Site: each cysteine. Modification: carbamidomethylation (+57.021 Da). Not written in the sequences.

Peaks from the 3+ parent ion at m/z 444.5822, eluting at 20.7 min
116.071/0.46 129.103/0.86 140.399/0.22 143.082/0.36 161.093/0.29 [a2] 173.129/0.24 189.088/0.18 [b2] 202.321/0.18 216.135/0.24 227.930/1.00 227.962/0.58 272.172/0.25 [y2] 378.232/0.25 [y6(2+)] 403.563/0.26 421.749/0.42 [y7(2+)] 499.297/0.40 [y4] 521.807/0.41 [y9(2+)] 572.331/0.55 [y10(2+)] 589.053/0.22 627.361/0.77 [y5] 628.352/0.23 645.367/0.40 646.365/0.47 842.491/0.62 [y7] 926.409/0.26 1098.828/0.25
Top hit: STTSISKQNLPR (very strong, 99%)
Modifications: none; Theoretical neutral mass: 1330.7205 Da; Precursor error: +3.2 ppm; Share of listed intensity explained: 40%; Backbone bonds with an ion: 7 of 11; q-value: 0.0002; Observed mass: 1330.725 Da

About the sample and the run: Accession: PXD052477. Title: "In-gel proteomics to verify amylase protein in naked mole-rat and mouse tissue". The study's record names Mus musculus and Heterocephalus glaber. Cleaved with trypsin. Acquisition: HCD on Orbitrap Exploris 480.